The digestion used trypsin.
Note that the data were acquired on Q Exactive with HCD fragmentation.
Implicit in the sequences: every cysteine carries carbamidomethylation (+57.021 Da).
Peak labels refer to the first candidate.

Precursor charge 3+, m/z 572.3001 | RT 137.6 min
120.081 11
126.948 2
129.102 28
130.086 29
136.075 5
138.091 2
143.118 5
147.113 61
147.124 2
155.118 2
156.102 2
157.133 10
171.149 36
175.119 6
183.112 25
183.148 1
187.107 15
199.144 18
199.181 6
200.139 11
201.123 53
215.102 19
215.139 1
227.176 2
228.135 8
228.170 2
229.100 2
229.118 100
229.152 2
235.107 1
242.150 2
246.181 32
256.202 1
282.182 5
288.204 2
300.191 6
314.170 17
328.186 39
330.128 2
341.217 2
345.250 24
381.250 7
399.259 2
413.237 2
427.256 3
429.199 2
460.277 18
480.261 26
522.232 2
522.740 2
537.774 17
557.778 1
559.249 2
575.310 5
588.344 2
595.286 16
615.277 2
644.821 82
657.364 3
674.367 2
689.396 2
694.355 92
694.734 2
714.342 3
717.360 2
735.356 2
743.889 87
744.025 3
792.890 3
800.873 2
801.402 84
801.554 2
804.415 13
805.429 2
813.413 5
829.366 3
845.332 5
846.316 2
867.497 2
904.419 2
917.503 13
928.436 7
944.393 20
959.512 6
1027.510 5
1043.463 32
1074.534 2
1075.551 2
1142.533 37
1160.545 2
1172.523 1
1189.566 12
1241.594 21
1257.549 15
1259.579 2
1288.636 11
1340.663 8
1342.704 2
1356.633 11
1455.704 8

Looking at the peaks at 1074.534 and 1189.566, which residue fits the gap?
The gap equals 115.032 and corresponds to aspartate (D), which has a residue mass of 115.027.

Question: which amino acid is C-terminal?
Lysine (K).

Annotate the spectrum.
y1 +K = 147.11; y2 +V = 246.18; y3 +V = 345.25; y4 +D = 460.28; y6 +VD = 674.37; y8 +ER = 959.51; y8++ = 480.26; y9 +D = 1074.53; y9++ = 537.77; y10 +D = 1189.57; y10++ = 595.29; y11 +V = 1288.64; y11++ = 644.82; y12++ +V = 694.36; y13++ +V = 743.89; y14++ +D = 801.40; b2 +ID = 229.12; b3 +V = 328.19; b4 +V = 427.26; b13++ = 735.36; y1-H2O = 129.10; y1-NH3 = 130.09; y2-H2O = 228.17; y2-NH3 = 229.15; y14-NH3++ = 792.89; a2 = 201.12; a3 = 300.19; a4 = 399.26; int(VV-CO) = 171.15; int(DV-CO) = 187.11; int(VV) = 199.14; int(DV) = 215.10; int(DVV) = 314.17; int(VDD) = 330.13; int(DVVV) = 413.24; int(VVDD) = 429.20

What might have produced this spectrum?
IDVVVDDERVDDVVK, 99%

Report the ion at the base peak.
Peak m/z 229.118 -> b2: the first 2 residues (ID), charge 1+.

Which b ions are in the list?
b2, b3, b4 and b13.

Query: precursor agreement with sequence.
The expected m/z is 572.3001, making the error 0.0 ppm.